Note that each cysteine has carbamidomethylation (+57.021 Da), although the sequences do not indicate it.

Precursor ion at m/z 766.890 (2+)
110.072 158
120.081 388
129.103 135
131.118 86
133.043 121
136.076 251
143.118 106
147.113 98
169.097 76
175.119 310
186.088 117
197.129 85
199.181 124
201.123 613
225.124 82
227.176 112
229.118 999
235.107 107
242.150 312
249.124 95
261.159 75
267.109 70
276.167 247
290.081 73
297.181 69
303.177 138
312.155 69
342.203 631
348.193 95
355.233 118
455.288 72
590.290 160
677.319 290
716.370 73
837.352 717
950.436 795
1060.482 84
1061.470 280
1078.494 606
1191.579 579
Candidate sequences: {"DLILQLCSGQETR": 0.99}
Modified residues: only the fixed ones; Elemental formula: C63H109N19O23S; Matched intensity: 76%; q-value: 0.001; Measured neutral mass: 1531.765 Da; Order taken from the database: D1-L2, G9-E11
What each peak is:
  133.043 imm(C(cam))
  175.119 y(1)
  186.088 internal-GQ
  199.181 internal-LI-CO
  201.123 a(2)
  227.176 internal-LI
  229.118 b(2)
  242.150 internal-LQ
  276.167 y(2)
  342.203 b(3)
  355.233 internal-ILQ
  455.288 b(4)
  590.290 y(5)
  677.319 y(6)
  837.352 y(7)
  950.436 y(8)
  1060.482 y(9)-H2O
  1061.470 y(9)-NH3
  1078.494 y(9)
  1191.579 y(10)

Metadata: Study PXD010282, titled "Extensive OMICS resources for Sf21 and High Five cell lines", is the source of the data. The study's record names Spodoptera frugiperda and Trichoplusia ni. Conditions of this sample: strain: Sf21; material: cells; extract: tryptic peptides, high pH reversed-phase prefractionated; method: MaxQuant Andromeda peak list, HCD FTMS. Peptides were produced with trypsin as the protease. The peak lists were processed by MaxQuant, which moves fragments of known charge to their 1+ m/z.